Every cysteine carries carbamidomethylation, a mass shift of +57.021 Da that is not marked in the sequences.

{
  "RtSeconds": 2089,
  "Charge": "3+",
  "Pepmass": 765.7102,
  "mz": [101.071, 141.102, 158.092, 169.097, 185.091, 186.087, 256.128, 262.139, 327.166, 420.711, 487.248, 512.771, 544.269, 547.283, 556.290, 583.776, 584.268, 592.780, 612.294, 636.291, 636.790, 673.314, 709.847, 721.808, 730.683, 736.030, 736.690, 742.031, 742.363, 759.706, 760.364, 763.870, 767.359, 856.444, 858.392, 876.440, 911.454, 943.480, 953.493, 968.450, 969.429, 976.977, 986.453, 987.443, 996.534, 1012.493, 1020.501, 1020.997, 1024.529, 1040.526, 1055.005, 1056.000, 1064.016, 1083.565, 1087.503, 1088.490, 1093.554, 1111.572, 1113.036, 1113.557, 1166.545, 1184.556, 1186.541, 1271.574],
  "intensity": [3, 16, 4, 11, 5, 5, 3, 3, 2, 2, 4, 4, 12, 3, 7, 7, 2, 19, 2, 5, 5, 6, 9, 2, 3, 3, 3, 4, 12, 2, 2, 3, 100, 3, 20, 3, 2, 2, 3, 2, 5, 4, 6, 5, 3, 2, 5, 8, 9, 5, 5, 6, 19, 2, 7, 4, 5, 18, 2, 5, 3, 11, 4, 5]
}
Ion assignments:
101.07	Imm-Q
141.10	a2
158.09	int(QG-CO)
169.10	b2
185.09	int(PS)
186.09	int(QG)
256.13	b3
262.14	y2
327.17	int(PTQ)
487.25	y4
512.77	b10(2+)
544.27	y5
547.28	b11-H2O(2+)
556.29	b11(2+)
583.78	y11-H2O(2+)
584.27	y11-NH3(2+)
592.78	y11(2+)
636.29	y12(2+)
636.79	y12(2+) M+1
673.31	y6
742.03	y21(3+)
759.71	p-H2O(3+)
858.39	y8
876.44	b17(2+)
911.45	b9
968.45	y9-H2O
969.43	y9-NH3
976.98	y18(2+)
986.45	y9
1020.50	y19(2+)
1021.00	y19(2+) M+1
1024.53	b10
1055.01	y20-H2O(2+)
1064.02	y20(2+)
1087.50	y10
1093.55	b11-H2O
1111.57	b11
1166.55	y11-H2O
1184.56	y11
1271.57	y12
Suggested sequence: APSSSDRPLLSPTQGQEGPQDK (firm, 99%)
Formula: C95H155N29O37; Explained intensity: 59%; Protein: StAR-related lipid transfer protein 8 (STARD8, Q92502); Residues: 98-119; Taxon: Homo sapiens; Observed mass: 2294.109 Da

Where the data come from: Species: Homo sapiens. Experimental condition: extract: whole proteome; method: triplex SILAC (light/medium/heavy), basic reversed-phase fractionation, Q Exactive; silac mix: light lenalidomide 1 uM, medium lenalidomide 10 uM, heavy DMSO; fraction: 16. Digestion enzyme: trypsin. Fragmentation by HCD.